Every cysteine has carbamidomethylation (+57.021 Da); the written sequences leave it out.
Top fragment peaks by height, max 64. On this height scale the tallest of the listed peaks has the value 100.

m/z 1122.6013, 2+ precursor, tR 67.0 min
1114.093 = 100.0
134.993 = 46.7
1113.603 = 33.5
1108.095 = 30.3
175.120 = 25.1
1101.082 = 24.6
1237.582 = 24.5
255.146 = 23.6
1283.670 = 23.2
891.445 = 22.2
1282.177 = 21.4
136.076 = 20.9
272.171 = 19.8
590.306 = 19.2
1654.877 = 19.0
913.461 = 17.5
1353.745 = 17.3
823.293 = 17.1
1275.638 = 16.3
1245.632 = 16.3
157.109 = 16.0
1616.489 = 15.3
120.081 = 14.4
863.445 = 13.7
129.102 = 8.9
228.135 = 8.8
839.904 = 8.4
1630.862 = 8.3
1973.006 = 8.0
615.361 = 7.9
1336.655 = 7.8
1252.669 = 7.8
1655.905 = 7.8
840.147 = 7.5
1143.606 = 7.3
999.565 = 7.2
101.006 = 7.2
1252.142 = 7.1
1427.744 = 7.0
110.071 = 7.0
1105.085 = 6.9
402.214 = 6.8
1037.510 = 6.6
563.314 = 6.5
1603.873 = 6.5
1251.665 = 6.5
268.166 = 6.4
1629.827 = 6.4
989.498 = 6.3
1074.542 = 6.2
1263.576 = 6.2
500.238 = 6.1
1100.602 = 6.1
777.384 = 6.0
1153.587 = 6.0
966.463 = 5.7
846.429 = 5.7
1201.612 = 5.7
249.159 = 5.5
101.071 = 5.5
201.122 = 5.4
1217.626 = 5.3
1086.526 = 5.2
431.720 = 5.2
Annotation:
mz,ion
120.081,imm F
157.109,y1-H2O+
175.120,y1+
201.122,int LS
255.146,y2-NH3+
268.166,int PLG
272.171,y2+
402.214,y3-NH3+
563.314,y11-H2O++
590.306,b6+
615.361,y5+
863.445,a9+
891.445,b9+
999.565,y9+
1113.603,precursor-H2O++
1114.093,precursor-NH3++
1143.606,y11+
1245.632,b13+
1353.745,y13+
1629.827,b17+
1654.877,y16+
1973.006,b20+
Call: RTFGGAPGFPLGSPLSSPVFPR - probable, 90%
Backbone bonds with an ion: 7 of 21
From protein: Desmin (DES, P17661)
Residues: 16-37
Measured neutral mass: 2243.188 Da

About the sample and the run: The sample material stems from Homo sapiens. The sample: run type: fraction series; material: ureter tissue; clinical group: healthy; extract: whole tissue protein extract, OFFGel isoelectric focusing prefractionation, tryptic digest; method: Q Exactive, 120 min reversed-phase gradient, DDA; fraction: OFFGel fraction 3. Peptides were generated by digestion with trypsin. Fragmented by HCD.